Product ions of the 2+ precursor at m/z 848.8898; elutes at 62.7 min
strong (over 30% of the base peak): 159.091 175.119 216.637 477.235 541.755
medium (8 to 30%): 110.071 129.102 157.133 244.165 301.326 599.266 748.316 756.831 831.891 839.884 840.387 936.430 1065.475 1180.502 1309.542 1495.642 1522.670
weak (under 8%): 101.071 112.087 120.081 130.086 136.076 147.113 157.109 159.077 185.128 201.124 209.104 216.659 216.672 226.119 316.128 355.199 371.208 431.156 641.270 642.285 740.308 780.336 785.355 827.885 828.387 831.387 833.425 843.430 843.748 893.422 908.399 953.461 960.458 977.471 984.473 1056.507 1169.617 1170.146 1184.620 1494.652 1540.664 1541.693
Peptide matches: {"ALWEDEGVRACYER": "99%"}
PTMs: none | Chemical formula: C73H109N21O24S | Matched intensity: 64% | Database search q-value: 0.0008 | Source protein: Guanine nucleotide-binding protein G(s) subunit alpha isoforms XLas (Gnas, Q6R0H7) | Position in protein: 891-904 | Residues the ladder does not order: A1-L2, G7-R9, A10-E13
Assignments: 112.087 (imm. R-NH3), 136.076 (imm. Y), 157.109 (y1-H2O), 157.133 (a2), 159.091 (imm. W), 175.119 (y1), 185.128 (b2), 316.128 (internal WE), 371.208 (b3), 431.156 (internal WED), 477.235 (y8^2), 541.755 (y9^2), 599.266 (y10^2), 641.270 (y5), 748.316 (y12-NH3^2), 756.831 (y12^2), 839.884 (precursor-H2O^2), 840.387 (precursor-H2O^2 isotope), 936.430 (y8-NH3), 953.461 (y8), 1056.507 (b9), 1065.475 (y9-NH3), 1180.502 (y10-NH3), 1309.542 (y11-NH3), 1494.652 (y12-H2O), 1522.670 (b13)

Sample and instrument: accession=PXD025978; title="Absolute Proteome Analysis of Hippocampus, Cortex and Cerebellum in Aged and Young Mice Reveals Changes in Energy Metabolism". The sample derives from Mus musculus. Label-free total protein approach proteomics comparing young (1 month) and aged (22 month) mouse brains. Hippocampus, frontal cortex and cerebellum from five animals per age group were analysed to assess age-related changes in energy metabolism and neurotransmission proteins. Conditions of this sample: strain: C57BL/10J; extract: SDS lysate, MED FASP LysC and trypsin digest. enzyme=trypsin. The spectra come from Q Exactive HF, and fragmentation was by HCD.